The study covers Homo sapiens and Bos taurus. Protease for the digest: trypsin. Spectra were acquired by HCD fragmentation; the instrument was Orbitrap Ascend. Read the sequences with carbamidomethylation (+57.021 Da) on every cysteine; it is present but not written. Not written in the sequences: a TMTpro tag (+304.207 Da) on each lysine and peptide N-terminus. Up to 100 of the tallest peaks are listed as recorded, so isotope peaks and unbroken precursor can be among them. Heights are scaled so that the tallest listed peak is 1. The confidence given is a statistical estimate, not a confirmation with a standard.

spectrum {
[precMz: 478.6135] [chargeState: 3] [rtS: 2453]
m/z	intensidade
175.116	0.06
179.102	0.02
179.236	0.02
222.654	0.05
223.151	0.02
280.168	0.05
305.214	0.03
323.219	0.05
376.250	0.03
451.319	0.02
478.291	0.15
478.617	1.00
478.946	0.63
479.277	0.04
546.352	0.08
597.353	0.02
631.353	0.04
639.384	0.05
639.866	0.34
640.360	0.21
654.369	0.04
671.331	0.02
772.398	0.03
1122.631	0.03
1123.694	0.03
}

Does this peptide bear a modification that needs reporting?
No.

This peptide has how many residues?
Number of residues: 10.

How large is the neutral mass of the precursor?
(m/z − 1.00728) × 3 = 1432.819 Da.

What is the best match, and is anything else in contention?
ALGVTEDRLR [0.99]

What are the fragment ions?
parent^3 (478.617), parent^3 isotope (478.946), b3 (546.352), y1 (175.116), y3^2 (222.654), y4^2 (280.168), parent^3 2nd isotope (479.277), y6-17 (772.398), cleaved tag (305.214), b1 (376.250)

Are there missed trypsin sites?
Missed sites: 1, after R8.

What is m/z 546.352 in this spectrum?
The ion b3 accounts for m/z 546.352: the first 3 residues (ALG), charge 1+.

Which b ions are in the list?
b1 and b3.